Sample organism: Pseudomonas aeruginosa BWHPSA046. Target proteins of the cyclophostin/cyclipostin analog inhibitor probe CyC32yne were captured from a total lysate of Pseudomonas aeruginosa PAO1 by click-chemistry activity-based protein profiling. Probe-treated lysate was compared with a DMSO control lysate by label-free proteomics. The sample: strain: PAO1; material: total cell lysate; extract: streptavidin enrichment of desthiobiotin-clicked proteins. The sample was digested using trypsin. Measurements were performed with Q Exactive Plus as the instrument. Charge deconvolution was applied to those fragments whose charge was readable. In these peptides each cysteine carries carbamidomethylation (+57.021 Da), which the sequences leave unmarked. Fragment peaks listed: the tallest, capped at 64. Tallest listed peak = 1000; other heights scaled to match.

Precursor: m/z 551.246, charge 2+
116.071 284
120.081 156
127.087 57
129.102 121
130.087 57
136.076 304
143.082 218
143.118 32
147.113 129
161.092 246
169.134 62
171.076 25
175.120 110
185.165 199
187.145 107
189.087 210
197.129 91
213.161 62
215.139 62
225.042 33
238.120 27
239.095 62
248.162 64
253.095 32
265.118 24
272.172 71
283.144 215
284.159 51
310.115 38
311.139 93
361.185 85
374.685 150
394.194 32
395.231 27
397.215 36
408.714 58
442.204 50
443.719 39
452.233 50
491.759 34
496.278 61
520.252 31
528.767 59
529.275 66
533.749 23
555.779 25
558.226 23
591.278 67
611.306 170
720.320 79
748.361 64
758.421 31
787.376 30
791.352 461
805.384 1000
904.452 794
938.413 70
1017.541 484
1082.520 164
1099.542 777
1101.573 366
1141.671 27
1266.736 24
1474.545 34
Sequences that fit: {"YFAETGEER": "secure"}
Mods: none
Formula: C48H68N12O18
Theoretical neutral mass: 1100.4775 Da
Share of listed intensity explained: 18%
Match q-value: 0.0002
Precursor neutral mass: 1100.477 Da
Order not shown by the fragments: T5-E8
Annotation:
116.071 284 = n/a
120.081 156 = Imm-F
127.087 57 = n/a
129.102 121 = n/a
130.087 57 = n/a
136.076 304 = Imm-Y
143.082 218 = n/a
143.118 32 = n/a
147.113 129 = n/a
161.092 246 = n/a
169.134 62 = n/a
171.076 25 = n/a
175.120 110 = y1
185.165 199 = n/a
187.145 107 = n/a
189.087 210 = n/a
197.129 91 = n/a
213.161 62 = n/a
215.139 62 = n/a
225.042 33 = n/a
238.120 27 = n/a
239.095 62 = n/a
248.162 64 = n/a
253.095 32 = n/a
265.118 24 = n/a
272.172 71 = n/a
283.144 215 = a2
284.159 51 = n/a
310.115 38 = n/a
311.139 93 = b2
361.185 85 = n/a
374.685 150 = n/a
394.194 32 = n/a
395.231 27 = n/a
397.215 36 = n/a
408.714 58 = n/a
442.204 50 = n/a
443.719 39 = n/a
452.233 50 = n/a
491.759 34 = n/a
496.278 61 = n/a
520.252 31 = n/a
528.767 59 = n/a
529.275 66 = n/a
533.749 23 = n/a
555.779 25 = n/a
558.226 23 = n/a
591.278 67 = y5
611.306 170 = n/a
720.320 79 = y6
748.361 64 = n/a
758.421 31 = n/a
787.376 30 = n/a
791.352 461 = y7
805.384 1000 = n/a
904.452 794 = n/a
938.413 70 = y8
1017.541 484 = n/a
1082.520 164 = n/a
1099.542 777 = n/a
1101.573 366 = n/a
1141.671 27 = n/a
1266.736 24 = n/a
1474.545 34 = n/a